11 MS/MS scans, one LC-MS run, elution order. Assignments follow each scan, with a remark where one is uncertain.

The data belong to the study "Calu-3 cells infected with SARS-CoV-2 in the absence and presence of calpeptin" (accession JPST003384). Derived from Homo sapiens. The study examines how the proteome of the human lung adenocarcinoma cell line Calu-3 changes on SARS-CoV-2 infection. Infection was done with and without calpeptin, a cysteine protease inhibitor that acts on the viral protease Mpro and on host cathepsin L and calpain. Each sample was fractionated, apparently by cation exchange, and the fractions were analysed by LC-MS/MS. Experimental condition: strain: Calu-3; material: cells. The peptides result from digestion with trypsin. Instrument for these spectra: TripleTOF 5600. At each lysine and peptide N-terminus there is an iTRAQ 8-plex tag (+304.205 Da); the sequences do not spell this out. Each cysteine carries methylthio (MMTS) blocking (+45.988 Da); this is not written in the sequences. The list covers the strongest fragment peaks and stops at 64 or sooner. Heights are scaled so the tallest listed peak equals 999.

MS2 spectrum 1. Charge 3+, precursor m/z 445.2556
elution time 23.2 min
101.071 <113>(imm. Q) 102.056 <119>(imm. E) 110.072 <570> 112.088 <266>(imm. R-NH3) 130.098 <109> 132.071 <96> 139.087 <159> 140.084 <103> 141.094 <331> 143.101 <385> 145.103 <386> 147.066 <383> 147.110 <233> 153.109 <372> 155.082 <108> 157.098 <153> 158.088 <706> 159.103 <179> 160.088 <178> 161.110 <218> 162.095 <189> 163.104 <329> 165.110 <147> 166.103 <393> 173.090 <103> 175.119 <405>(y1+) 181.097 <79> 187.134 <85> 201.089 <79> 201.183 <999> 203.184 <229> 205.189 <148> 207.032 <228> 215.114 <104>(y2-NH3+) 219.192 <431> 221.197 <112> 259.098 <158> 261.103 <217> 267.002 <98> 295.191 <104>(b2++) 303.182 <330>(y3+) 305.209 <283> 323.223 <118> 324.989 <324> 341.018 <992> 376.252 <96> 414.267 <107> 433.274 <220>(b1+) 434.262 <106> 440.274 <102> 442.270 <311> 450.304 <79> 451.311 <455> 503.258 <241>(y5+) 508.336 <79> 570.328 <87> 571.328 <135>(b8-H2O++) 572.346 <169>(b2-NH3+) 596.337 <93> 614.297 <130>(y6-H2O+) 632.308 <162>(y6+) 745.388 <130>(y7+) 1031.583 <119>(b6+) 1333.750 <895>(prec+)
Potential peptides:
  QRLEAEAGR, high, 90%
Calculated mass: 1332.7417 Da | Mass error: +2.5 ppm | Source protein: Plectin (PLEC, Q15149) | Neutral mass: 1332.745 Da

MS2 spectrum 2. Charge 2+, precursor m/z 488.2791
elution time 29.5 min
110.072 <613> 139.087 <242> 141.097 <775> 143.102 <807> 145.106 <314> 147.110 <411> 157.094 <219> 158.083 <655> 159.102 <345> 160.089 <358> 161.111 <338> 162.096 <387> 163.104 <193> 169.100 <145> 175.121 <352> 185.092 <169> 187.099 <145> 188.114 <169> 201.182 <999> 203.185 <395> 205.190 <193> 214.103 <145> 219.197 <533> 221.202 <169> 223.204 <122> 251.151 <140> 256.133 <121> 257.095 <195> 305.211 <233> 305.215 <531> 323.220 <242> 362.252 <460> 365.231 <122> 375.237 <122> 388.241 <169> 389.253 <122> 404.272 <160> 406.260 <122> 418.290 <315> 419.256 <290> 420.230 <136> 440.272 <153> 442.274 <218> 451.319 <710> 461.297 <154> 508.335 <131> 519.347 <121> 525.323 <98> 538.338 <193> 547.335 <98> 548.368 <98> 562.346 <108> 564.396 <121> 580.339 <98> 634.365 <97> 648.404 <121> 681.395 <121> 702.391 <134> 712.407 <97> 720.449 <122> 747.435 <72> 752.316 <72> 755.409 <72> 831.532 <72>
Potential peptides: no confident match
Neutral mass: 974.544 Da

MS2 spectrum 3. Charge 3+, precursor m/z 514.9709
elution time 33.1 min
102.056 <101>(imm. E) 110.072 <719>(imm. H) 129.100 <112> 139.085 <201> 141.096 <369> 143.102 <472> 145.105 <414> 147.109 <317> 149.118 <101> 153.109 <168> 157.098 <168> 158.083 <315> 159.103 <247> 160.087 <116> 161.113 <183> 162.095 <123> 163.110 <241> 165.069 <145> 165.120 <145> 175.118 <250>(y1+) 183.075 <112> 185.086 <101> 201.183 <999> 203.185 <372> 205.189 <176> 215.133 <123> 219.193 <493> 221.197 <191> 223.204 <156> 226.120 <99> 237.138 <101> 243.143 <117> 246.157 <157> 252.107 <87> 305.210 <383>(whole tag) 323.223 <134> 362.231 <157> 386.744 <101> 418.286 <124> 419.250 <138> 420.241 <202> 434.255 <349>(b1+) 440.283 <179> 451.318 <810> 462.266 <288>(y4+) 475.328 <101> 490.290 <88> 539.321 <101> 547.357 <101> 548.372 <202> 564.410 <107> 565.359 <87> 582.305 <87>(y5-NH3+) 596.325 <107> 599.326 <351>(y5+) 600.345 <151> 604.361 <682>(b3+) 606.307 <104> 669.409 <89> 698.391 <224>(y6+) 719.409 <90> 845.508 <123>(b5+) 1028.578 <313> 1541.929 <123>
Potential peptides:
  ELGIQVHSVTR, moderate, 70%
  none of these, very low, 30%
Neutral mass: 1541.891 Da

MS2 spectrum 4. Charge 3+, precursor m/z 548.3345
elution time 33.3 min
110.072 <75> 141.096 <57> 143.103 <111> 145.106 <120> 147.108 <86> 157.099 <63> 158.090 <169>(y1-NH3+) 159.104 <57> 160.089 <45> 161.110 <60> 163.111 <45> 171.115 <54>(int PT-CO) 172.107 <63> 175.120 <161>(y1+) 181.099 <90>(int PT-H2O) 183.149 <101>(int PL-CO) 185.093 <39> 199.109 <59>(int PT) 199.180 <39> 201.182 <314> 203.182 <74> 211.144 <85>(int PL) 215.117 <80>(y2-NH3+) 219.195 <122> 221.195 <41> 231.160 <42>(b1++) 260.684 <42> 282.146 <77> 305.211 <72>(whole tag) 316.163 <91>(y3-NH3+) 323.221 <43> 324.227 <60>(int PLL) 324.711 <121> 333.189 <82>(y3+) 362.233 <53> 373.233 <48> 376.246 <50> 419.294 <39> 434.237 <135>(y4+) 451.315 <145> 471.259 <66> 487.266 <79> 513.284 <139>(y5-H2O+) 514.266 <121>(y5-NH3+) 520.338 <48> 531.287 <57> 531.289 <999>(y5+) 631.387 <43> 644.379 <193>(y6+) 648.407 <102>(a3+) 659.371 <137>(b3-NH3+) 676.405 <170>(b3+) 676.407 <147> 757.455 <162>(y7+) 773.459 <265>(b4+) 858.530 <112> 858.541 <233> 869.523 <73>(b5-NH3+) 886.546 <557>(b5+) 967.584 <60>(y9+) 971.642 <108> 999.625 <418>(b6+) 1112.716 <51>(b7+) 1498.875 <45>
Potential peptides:
  RSQPLLIPTTGR, very high, 99%
Calculated mass: 1641.9833 Da | Mass error: -1.0 ppm | Source protein: Growth factor receptor-bound protein 7 (GRB7, Q14451) | Neutral mass: 1641.982 Da

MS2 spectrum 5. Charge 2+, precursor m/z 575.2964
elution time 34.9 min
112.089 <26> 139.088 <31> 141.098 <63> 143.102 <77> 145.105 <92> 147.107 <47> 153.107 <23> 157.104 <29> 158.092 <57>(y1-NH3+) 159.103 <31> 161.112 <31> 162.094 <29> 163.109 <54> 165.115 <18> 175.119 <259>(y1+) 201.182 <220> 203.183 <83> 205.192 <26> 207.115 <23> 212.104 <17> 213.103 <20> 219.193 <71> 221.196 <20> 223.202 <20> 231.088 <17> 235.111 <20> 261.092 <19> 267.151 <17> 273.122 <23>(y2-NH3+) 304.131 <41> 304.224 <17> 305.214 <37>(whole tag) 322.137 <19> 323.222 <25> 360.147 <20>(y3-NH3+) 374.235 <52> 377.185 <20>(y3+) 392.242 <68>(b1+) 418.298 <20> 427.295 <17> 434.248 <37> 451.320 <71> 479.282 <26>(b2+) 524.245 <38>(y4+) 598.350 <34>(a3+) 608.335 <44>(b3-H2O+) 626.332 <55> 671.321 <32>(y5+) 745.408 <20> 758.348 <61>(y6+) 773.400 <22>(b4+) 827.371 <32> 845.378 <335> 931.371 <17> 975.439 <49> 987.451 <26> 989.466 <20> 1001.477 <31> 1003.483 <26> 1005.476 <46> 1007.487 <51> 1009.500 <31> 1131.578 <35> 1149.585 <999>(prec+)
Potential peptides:
  SSFFSDR, very high, 98%
Calculated mass: 1148.5769 Da | Mass error: +1.2 ppm | Source protein: ATP-dependent RNA helicase DDX3X (DDX3X, O00571) | Neutral mass: 1148.578 Da

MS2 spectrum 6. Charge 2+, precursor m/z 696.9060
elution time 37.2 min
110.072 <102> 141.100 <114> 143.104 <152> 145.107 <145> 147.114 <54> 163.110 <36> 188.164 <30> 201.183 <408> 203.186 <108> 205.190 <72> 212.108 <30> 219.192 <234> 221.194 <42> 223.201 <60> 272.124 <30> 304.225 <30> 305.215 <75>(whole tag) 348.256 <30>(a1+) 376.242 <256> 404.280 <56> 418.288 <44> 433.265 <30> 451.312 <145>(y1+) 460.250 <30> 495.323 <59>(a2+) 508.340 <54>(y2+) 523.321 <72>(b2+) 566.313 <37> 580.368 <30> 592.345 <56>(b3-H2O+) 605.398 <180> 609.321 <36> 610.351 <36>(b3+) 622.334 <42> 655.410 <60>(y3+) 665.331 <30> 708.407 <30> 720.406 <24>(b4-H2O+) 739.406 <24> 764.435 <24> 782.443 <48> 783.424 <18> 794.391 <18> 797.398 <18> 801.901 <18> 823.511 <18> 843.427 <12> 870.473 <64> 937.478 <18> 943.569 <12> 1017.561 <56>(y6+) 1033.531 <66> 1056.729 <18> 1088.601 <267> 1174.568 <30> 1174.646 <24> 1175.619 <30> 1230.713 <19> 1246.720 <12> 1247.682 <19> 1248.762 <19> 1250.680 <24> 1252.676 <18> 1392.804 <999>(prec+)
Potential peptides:
  AFSQFGK, high, 90%
Calculated mass: 1391.8023 Da | Mass error: -3.5 ppm | Source protein: Heterogeneous nuclear ribonucleoprotein Q (SYNCRIP, O60506) | Neutral mass: 1391.797 Da

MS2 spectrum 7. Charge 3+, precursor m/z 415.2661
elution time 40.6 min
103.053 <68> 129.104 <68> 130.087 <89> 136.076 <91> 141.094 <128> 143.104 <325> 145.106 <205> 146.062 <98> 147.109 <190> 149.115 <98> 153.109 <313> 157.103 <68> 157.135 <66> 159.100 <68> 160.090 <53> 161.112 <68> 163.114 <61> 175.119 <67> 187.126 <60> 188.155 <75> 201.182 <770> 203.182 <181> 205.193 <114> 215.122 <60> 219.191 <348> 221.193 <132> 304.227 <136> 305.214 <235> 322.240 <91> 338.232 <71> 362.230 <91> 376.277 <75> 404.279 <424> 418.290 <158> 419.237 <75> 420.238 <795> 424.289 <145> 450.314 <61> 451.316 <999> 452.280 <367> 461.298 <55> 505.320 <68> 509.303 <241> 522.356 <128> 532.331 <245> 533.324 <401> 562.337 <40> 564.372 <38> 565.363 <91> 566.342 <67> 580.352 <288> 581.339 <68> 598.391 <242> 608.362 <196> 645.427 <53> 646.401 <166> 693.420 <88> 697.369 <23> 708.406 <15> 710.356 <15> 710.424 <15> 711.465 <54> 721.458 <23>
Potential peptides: no peptide assigned
Neutral mass: 1242.776 Da

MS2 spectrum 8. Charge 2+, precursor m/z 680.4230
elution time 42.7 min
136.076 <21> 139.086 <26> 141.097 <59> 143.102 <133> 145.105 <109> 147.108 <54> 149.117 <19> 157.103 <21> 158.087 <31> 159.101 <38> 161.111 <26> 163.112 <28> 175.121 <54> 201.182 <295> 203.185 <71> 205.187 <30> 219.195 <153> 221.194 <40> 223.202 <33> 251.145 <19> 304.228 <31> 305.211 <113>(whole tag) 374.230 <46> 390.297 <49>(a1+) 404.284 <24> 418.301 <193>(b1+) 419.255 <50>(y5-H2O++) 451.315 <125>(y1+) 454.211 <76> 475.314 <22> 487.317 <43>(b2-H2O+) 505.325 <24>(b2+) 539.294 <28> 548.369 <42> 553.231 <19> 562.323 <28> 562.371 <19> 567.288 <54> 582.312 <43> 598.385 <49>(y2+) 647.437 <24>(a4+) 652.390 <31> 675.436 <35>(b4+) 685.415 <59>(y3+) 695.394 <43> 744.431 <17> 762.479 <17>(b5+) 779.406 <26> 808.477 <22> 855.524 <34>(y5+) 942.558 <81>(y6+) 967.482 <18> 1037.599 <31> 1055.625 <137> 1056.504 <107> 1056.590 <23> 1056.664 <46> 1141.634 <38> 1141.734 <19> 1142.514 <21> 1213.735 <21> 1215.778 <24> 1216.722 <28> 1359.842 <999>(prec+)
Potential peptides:
  LSGLSFK, very high, 98%
Calculated mass: 1358.8383 Da | Mass error: -5.0 ppm | Source protein: MARCKS-related protein (MARCKSL1, P49006) | Neutral mass: 1358.831 Da

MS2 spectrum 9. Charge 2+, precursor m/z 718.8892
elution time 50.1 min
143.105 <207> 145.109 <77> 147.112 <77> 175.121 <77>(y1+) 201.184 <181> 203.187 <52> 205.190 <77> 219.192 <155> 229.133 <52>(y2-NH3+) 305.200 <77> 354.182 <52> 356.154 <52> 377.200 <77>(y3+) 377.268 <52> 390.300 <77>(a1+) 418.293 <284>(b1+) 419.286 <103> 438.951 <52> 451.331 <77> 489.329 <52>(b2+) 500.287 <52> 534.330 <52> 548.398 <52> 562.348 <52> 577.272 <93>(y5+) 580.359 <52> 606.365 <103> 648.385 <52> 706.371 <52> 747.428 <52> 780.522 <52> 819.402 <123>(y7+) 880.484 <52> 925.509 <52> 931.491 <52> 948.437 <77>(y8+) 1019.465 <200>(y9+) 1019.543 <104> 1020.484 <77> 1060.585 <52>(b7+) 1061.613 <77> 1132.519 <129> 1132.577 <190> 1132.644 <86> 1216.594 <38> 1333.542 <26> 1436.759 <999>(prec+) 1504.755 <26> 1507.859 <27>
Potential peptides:
  IAEIEAEMAR, very high, 99%
Calculated mass: 1435.7648 Da | Mass error: -0.6 ppm | Source protein: Developmentally-regulated GTP-binding protein 1 (DRG1, Q9Y295) | Neutral mass: 1435.764 Da

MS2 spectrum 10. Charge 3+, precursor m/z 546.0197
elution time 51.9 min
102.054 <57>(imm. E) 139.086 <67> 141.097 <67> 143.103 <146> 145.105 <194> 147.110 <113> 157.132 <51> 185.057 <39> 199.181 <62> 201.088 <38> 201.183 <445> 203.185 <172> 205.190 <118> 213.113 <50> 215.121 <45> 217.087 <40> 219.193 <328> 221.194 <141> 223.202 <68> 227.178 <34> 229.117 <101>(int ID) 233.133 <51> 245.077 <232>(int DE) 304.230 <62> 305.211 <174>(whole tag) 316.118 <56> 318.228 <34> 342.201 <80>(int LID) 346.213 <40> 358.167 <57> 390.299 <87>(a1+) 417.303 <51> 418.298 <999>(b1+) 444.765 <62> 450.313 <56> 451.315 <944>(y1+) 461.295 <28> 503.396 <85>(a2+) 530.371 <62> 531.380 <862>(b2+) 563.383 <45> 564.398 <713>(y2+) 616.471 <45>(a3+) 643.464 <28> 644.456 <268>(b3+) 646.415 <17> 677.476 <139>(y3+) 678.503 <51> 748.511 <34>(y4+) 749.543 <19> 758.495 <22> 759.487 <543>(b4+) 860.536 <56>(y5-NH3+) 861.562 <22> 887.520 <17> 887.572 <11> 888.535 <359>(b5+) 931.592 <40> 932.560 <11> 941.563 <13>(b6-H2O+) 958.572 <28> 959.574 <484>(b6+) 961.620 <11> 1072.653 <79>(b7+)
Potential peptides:
  LLIDEAILK, very high, 99%
Calculated mass: 1635.0432 Da | Mass error: -3.6 ppm | Source protein: Serine--tRNA ligase, cytoplasmic (SARS1, P49591) | Neutral mass: 1635.037 Da

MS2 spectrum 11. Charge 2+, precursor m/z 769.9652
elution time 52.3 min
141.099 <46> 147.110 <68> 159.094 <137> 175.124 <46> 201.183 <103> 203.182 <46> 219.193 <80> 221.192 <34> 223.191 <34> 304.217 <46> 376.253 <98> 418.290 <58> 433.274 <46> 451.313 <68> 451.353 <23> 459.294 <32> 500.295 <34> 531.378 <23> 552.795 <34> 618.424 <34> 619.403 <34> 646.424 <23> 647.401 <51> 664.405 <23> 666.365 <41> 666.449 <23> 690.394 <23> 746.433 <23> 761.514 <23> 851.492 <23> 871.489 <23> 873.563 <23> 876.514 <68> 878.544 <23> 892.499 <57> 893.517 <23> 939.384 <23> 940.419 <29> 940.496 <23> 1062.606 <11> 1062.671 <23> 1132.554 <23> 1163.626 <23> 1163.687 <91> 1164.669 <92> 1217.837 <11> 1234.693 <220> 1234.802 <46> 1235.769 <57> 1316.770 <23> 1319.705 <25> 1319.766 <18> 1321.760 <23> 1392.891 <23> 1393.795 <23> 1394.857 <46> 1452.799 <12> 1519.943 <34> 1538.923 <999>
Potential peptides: unassigned
Neutral mass: 1537.916 Da